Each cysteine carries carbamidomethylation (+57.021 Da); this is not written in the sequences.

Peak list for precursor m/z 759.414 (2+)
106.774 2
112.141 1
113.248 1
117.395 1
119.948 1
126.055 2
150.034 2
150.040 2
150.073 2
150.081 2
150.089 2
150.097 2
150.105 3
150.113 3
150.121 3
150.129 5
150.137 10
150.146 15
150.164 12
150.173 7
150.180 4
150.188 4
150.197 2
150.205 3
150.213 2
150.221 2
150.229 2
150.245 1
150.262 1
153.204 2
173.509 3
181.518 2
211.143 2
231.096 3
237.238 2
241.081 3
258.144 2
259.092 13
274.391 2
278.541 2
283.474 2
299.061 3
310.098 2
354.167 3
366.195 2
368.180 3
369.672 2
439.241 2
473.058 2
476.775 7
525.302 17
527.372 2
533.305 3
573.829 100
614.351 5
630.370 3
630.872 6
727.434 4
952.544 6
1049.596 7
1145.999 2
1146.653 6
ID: EELPPPQLPLEQK, 99%
Modifications: none
Formula: C69H112N16O22
From protein: Extracellular matrix protein 1 (ECM1, F6QYS3)
Neutral mass: 1516.813 Da
Order not fixed by the main ion series: P6-Q7, P9-K13
Marked peaks: 211.143 = internal-LP | 231.096 = a2 | 241.081 = b2-18 | 258.144 = y2-17 | 259.092 = b2 | 354.167 = b3-18 | 476.775 = y8(2+) | 525.302 = y9(2+) | 533.305 = internal-PPPQL | 573.829 = y10(2+) | 614.351 = y5 | 630.370 = y11(2+) | 727.434 = y6 | 952.544 = y8 | 1049.596 = y9 | 1146.653 = y10

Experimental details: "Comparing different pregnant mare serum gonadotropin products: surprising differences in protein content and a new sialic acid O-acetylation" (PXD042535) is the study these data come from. Sample organism: Equus caballus. The sample: material: pregnant mare serum gonadotropin product; product: company C. Digestion: trypsin. The instrument was Q Exactive.